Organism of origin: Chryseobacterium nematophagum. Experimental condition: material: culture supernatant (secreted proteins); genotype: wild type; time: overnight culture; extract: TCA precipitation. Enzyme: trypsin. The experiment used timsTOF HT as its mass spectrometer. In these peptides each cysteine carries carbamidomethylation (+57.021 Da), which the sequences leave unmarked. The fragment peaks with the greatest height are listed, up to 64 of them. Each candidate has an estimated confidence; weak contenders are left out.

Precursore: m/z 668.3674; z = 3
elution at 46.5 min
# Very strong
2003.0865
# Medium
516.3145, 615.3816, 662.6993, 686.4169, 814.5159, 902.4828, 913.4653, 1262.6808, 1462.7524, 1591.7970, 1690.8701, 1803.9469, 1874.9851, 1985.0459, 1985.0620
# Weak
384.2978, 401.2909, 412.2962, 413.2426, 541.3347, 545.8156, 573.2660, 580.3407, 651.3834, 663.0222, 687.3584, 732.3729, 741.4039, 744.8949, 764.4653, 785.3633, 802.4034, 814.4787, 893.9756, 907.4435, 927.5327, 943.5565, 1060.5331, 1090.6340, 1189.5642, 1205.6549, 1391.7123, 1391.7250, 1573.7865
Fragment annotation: [(401.29, "y_3 +ILR"), (516.31, "y_4 +D"), (615.38, "y_5 +V"), (686.42, "y_6 +A"), (814.52, "y_7 +K"), (943.56, "y_8 +E"), (1090.63, "y_9 +F"), (545.82, "y_9^2"), (1205.65, "y_10 +D"), (1262.68, "y_11 +G"), (1391.71, "y_12 +E"), (1462.75, "y_13 +A"), (1591.80, "y_14 +E"), (1690.87, "y_15 +V"), (1803.95, "y_16 +L"), (902.48, "y_16^2"), (1874.99, "y_17 +A"), (412.30, "b_4"), (541.33, "b_5 +E"), (913.47, "b_9"), (1060.53, "b_10 +F"), (1189.56, "b_11 +E"), (687.36, "y_12-18^2"), (1573.79, "y_14-18"), (893.98, "y_16-17^2"), (384.30, "a_4"), (2003.09, "precursor"), (413.24, "int(ALVE)")]
Proposed peptide: KALVEAEGDFEKAVDILR
Confidence: near certain, 99%
PTMs: none; Calculated mass: 2002.0735 Da; Mass error: +3.4 ppm; Matched intensity: 83%; Bonds covered: 15 of 17; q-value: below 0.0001; From protein: Elongation factor Ts (tsf, A0A3M7L7Q4); Location: 25-42; Organism: Chryseobacterium nematophagum